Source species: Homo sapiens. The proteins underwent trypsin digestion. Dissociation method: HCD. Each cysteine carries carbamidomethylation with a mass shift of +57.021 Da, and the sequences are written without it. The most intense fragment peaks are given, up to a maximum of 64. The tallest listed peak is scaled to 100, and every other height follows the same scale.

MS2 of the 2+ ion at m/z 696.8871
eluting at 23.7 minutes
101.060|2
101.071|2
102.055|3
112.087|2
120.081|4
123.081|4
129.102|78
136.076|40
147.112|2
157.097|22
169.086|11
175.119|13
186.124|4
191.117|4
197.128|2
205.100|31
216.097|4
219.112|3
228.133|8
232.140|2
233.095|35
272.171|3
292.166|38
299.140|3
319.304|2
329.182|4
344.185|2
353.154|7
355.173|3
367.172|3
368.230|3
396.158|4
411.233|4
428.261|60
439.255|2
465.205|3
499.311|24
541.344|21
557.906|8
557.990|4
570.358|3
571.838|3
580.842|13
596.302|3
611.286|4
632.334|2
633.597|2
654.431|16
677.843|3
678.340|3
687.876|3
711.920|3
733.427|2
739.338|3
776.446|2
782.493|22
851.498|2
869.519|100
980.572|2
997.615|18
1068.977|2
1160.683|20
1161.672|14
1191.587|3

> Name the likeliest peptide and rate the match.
{"TMYKSQLLPVGR": "confident"}

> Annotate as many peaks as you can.
869.519  y8
129.102  int. VG-CO
428.261  y4
136.076  immonium Y
292.166  int. YK
233.095  b2
205.100  a2
499.311  y9^2+
157.097  int. VG
782.493  y7
541.344  y5
1160.683  y10
997.615  y9
654.431  y6
580.842  y10^2+
175.119  y1
411.233  y4-NH3
216.097  int. SQ
611.286  b5
396.158  b3
329.182  int. SQL
687.876  precursor-H2O^2+
571.838  y10-H2O^2+
739.338  b6
101.071  immonium Q
197.128  int. PV
112.087  immonium R-NH3
232.140  y2

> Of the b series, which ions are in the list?
b2, b3, b5 and b6.